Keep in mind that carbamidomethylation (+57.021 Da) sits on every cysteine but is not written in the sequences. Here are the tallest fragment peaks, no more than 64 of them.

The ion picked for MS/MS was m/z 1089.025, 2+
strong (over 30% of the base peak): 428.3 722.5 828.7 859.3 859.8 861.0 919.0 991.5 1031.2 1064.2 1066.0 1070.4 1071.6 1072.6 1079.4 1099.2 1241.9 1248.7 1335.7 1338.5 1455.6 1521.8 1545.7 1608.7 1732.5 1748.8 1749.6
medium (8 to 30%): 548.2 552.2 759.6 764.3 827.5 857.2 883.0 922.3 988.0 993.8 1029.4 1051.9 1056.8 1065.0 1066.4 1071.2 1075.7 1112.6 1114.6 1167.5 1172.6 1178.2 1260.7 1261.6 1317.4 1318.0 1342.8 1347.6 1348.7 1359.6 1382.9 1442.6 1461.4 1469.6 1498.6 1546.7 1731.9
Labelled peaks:
428.3	y4
1248.7	y11
1335.7	y12 +S
1521.8	y14 +N(+0.98)A
1608.7	y15 +S
552.2	b5-NH3
1172.6	b11-H2O
Proposed peptides: {"DINILSN(+0.98)ASCTTNCLAPLAK": "85%", "none of these": "15%"}
Modified residues: deamidation on N7 | Formula: C90H153N25O33S2 | Bond coverage: 5 of 19 | Neutral mass: 2176.035 Da | Order taken from the database: D1-L5, N7-A8, C10-A16, P17-K20

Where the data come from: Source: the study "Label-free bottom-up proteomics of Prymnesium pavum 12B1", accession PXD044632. The biological material was derived from Prymnesium parvum. Proteins were cut into peptides with trypsin. Which instrument and fragmentation? Orbitrap Fusion and CID. Fragments were measured at unit resolution, so match them within 0.5 m/z.